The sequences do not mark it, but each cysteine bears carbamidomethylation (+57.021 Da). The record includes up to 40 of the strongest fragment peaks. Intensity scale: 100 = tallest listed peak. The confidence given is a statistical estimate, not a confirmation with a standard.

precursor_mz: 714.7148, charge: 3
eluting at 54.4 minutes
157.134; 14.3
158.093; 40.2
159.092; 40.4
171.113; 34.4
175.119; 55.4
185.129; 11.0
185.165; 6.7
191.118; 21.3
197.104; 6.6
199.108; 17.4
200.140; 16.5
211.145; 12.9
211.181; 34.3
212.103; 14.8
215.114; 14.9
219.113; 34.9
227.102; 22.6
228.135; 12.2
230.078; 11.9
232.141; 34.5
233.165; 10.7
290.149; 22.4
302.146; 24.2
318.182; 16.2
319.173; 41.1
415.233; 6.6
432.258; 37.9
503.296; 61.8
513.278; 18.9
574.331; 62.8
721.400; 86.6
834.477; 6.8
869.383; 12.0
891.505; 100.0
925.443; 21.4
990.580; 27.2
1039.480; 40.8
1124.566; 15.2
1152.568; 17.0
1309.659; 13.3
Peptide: GLEGRPEADNLVGIFAALSGR (high)
Mods: none
Calculated mass: 2141.1229 Da
Precursor error: -0.2 ppm
Intensity explained: 86%
Cleavages seen: 14 of 20
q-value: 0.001
Measured neutral mass: 2141.123 Da
Residues whose order the peaks leave open: G1-L2, E3-R5, P6-D9
Assigned peaks: AL-CO internal (157.134), y1-NH3 (158.093), b2 (171.113), y1 (175.119), AL internal (185.129), FA-CO internal (191.118), PE-CO internal (199.108), NL-CO internal (200.140), y2-NH3 (215.114), FA internal (219.113), PE internal (227.102), NL internal (228.135), DN internal (230.078), y2 (232.141), FAA internal (290.149), y3-NH3 (302.146), GIF internal (318.182), y3 (319.173), y4-NH3 (415.233), y4 (432.258), y5 (503.296), b5 (513.278), y6 (574.331), y7 (721.400), y8 (834.477), y9 (891.505), b9 (925.443), y10 (990.580), b10 (1039.480), a11 (1124.566), b11 (1152.568)

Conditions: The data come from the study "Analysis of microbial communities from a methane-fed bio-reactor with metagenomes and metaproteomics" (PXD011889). Urea lysis with sonication, reduction/alkylation, two-step trypsin digestion, high-pH reverse-phase fractionation pooled into four fractions; nanoLC (EASY-nLC 1000) C18 gradient, NSI, Q Exactive Plus data-dependent MS/MS (top 20). The sample: organism: bioreactor microbial community (Methylocystis, Pseudoxanthomonas, Meiothermus); treatment: methane with selenate as electron acceptor. Proteins were subjected to digestion with trypsin. MS instrument: Q Exactive Plus | fragmentation: HCD.